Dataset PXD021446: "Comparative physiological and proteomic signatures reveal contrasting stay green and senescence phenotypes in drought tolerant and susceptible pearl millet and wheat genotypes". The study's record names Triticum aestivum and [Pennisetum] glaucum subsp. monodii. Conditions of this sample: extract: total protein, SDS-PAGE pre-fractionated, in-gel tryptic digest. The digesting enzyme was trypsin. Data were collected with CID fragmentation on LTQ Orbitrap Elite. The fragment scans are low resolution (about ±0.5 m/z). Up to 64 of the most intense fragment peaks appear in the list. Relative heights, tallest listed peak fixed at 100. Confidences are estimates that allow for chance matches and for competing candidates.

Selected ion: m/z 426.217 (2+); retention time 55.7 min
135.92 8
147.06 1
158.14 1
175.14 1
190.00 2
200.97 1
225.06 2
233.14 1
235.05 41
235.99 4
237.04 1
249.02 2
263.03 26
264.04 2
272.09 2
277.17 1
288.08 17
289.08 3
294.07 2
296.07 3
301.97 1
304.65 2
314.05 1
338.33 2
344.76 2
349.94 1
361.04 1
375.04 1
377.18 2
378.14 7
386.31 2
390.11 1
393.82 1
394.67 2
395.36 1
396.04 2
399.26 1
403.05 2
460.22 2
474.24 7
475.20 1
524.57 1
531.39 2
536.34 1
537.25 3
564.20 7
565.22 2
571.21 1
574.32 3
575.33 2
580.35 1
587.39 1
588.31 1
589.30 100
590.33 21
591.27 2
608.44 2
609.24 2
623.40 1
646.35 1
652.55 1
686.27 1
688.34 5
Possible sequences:
- YVDADLR 0.99
Measured neutral mass: 850.419 Da
Residues the ladder does not order: A4-D5, L6-R7
Peak identities: y2 = 288.08 | y4 = 474.24 | y5 = 589.30 | y6 = 688.34 | b2 = 263.03 | b3 = 378.14 | b5 = 564.20 | a2 = 235.05 | y4 13C = 475.20 | b5 13C = 565.22 | y5 13C = 590.33